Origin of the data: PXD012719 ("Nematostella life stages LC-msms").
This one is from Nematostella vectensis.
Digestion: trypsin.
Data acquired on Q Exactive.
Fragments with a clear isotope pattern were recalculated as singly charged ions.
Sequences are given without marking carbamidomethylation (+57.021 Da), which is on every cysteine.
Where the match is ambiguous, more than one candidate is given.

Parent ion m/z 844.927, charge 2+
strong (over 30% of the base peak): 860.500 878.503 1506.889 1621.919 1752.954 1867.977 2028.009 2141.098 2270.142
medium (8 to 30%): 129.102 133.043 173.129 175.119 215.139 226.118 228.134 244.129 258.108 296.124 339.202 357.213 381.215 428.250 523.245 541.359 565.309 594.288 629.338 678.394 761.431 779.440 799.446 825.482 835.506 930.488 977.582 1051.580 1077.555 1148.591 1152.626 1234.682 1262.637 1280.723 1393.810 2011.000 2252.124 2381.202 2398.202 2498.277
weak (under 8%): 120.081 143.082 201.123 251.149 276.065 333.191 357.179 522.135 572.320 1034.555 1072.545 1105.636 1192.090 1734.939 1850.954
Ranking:
- EPSLNAFMGLGPAAWK - 90%
Mods: none; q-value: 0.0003; Precursor neutral mass: 1687.839 Da; Order not shown by the fragments: E1-L4, G9-L10, P12-A14, W15-K16
What each peak is: 120.081 = Imm-F | 129.102 = y1-H2O | 296.124 = b3-H2O | 333.191 = y2 | 572.320 = y5 | 594.288 = b6-H2O | 629.338 = y6 | 799.446 = y8 | 930.488 = y9 | 1077.555 = y10 | 1148.591 = y11 | 1262.637 = y12